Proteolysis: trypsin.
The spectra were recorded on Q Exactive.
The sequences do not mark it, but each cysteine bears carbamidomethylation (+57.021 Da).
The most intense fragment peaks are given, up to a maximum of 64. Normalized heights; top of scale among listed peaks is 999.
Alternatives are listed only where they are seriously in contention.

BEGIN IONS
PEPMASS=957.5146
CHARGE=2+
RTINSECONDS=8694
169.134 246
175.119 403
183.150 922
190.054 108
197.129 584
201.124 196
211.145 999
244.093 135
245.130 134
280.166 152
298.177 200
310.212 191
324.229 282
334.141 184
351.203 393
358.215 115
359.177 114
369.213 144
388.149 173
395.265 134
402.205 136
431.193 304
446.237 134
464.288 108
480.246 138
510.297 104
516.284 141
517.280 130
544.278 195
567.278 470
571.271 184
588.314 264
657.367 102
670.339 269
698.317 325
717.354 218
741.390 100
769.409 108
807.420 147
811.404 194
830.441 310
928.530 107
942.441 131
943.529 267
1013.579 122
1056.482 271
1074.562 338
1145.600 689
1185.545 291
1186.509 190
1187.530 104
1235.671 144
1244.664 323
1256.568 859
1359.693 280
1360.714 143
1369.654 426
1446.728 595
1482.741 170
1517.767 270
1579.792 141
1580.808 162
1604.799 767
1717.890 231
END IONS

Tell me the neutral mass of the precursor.
Evaluating 2 × (m/z − 1.00728) gives 1913.015 Da.

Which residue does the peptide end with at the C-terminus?
R (arginine).

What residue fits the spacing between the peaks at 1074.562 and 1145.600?
The difference is 71.038, which corresponds to alanine (A), residue mass 71.037.

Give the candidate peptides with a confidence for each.
VPISASDVAMLLEAAGVDR
Confidence: confident, 99%
Also possible: none

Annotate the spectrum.
1604.799 -> y16; 1145.600 -> y11; 1446.728 -> y14; 197.129 -> b2; 175.119 -> y1; 1074.562 -> y10; 1244.664 -> y12; 830.441 -> y8; 1359.693 -> y13; 1517.767 -> y15; 670.339 -> b7; 943.529 -> y9; 588.314 -> y6; 169.134 -> a2; 1717.890 -> y17; 717.354 -> y7; 298.177 -> internal PIS; 310.212 -> b3; 571.271 -> internal PISASD; 280.166 -> internal PIS-H2O; 369.213 -> internal PISA; 446.237 -> y4; 517.280 -> y5; 358.215 -> internal MLL; 769.409 -> b8